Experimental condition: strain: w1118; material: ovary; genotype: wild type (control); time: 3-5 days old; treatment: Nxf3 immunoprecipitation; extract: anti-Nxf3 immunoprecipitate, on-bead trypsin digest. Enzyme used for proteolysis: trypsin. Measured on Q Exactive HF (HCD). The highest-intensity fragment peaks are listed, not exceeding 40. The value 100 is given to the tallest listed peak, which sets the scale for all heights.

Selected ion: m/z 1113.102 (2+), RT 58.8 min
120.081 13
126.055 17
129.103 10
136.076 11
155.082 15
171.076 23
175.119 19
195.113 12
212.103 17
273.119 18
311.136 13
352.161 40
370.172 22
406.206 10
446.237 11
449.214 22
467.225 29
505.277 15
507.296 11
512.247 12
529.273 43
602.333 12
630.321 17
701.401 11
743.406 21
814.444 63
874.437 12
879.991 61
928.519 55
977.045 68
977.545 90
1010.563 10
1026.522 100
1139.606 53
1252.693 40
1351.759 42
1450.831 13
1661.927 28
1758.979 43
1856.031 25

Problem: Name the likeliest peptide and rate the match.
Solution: SAGGPPPPNVVILPDALTPQER (confidence 99%)

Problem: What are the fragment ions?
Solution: 155.08: int(GP), 175.12: y1, 195.11: int(PP), 212.10: int(PN), 273.12: b4, 352.16: b5-H2O, 370.17: b5, 406.21: int(PPPN), 449.21: b6-H2O, 467.23: b6, 505.28: int(PPPNV), 507.30: int(PPNVV), 512.25: y4-NH3, 529.27: y4, 602.33: int(PPPPNV), 630.32: y5, 743.41: y6, 814.44: y7, 874.44: b10, 879.99: y16 2+, 928.52: y17 2+, 977.05: y18 2+, 977.55: y18 2+ isotope, 1026.52: y9, 1139.61: y10, 1252.69: y11, 1351.76: y12, 1450.83: y13, 1661.93: y15, 1758.98: y16, 1856.03: y17

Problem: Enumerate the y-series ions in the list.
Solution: y1, y4, y5, y6, y7, y9, y10, y11, y12, y13, y15, y16, y17 and y18.

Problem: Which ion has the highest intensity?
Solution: At m/z 1026.522: y9, corresponding to the last 9 residues (PDALTPQER), charge 1+.

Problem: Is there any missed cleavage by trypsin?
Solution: None.

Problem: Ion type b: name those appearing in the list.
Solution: b4, b5, b6 and b10.